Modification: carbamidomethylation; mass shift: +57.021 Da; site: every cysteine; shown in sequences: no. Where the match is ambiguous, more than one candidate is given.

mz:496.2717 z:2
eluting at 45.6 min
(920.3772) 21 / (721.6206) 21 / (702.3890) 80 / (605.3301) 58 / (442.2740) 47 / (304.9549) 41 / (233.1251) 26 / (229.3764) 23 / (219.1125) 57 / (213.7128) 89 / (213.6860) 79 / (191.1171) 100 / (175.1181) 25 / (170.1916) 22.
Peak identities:
175.1181 y1
442.2740 y4
702.3890 y6
219.1125 b2
191.1171 a2
Hits:
1. AFAPYGLPR 0.99
Monoisotopic mass: 990.5287 Da
Bonds covered: 4 of 8
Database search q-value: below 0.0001
Protein's organism: Mycobacterium tuberculosis
Measured neutral mass: 990.529 Da
Residues the ladder does not order: A1-F2, P4-Y5, G6-P8

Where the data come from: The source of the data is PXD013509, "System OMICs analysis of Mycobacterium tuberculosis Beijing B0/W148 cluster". The biological source of the sample is Mycobacterium tuberculosis. Sample conditions: material: cells; medium: Middlebrook 7H9 with OADC; extract: whole-cell lysate, in-gel trypsin digest. Proteins were proteolysed with trypsin. Which instrument? Q Exactive.